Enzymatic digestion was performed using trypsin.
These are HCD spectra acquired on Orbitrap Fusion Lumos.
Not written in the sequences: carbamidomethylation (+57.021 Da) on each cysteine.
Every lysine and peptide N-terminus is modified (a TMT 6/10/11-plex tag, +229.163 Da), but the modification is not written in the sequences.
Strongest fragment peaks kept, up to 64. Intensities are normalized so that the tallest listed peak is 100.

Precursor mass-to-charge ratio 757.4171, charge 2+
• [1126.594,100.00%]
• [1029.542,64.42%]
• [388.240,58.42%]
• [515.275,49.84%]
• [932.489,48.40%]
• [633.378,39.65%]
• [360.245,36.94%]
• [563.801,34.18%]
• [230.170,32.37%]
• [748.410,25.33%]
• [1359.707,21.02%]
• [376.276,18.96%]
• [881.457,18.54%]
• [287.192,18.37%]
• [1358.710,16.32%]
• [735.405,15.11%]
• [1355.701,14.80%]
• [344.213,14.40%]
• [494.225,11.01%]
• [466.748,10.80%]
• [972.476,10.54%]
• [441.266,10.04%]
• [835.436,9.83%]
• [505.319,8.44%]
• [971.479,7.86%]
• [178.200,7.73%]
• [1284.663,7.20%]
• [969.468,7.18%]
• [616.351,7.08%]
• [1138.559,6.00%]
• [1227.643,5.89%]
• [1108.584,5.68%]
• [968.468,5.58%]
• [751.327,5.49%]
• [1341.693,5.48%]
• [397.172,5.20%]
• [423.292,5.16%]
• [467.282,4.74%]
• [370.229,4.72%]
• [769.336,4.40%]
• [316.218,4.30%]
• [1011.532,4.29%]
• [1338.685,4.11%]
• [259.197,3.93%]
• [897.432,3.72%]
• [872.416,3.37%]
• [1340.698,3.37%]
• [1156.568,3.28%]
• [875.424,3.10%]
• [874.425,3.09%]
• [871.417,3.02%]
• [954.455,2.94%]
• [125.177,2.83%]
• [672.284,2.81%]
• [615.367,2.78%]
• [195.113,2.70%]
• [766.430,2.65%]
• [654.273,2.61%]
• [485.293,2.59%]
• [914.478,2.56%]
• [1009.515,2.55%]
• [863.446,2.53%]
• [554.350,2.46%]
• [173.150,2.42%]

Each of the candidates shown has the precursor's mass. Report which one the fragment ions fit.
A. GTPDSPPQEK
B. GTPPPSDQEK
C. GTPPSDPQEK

It's B: GTPPPSDQEK. Matches (b and y ions) = 14 for A, 19 for B and 16 for C.

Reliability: very strong, 99%
Marked peaks:
mz,ion
376.276,y_1 +K
505.319,y_2 +E
633.378,y_3 +Q
748.410,y_4 +D
835.436,y_5 +S
932.489,y_6 +P
466.748,y_6++
1029.542,y_7 +P
515.275,y_7++
1126.594,y_8 +P
563.801,y_8++
1227.643,y_9 +T
287.192,b_1 +G
388.240,b_2 +T
485.293,b_3 +P
766.430,b_6 +PPS
881.457,b_7 +D
1009.515,b_8 +Q
1138.559,b_9 +E
615.367,y_3-H2O
616.351,y_3-NH3
914.478,y_6-H2O
1011.532,y_7-H2O
1108.584,y_8-H2O
370.229,b_2-H2O
467.282,b_3-H2O
863.446,b_7-H2O
259.197,a_1
360.245,a_2
195.113,internal-PP
397.172,internal-PPSD
494.225,internal-PPPSD
654.273,internal-PPSDQE
230.170,whole tag